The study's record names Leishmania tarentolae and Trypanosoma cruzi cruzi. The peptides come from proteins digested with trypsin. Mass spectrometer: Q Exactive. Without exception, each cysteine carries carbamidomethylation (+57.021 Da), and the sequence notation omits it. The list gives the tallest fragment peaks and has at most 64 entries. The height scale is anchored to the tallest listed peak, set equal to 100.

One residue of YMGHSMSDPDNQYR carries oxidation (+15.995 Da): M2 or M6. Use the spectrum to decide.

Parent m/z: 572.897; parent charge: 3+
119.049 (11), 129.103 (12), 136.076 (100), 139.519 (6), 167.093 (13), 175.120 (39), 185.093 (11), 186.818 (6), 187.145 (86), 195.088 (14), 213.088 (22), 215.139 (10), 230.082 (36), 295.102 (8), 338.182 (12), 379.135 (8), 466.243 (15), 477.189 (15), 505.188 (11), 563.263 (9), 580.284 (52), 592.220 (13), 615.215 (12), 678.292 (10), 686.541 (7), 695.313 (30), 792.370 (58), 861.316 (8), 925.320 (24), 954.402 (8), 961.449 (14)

It is on M2, making the peptide YM[Oxidation]GHSMSDPDNQYR. On the basis of b4 at 505.188 and b5 at 592.220, the site that fits is M2, not M6.

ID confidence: 0.95
Fragment ions: 136.08 (imm. Y); 167.09 (int. GH-CO); 175.12 (y1); 185.09 (int. DP-CO); 195.09 (int. GH); 213.09 (int. DP); 338.18 (y2); 466.24 (y3); 477.19 (a4); 505.19 (b4); 563.26 (y4-NH3); 580.28 (y4); 592.22 (b5); 678.29 (y5-NH3); 695.31 (y5); 792.37 (y6); 861.32 (b8-CH4SO); 925.32 (b8)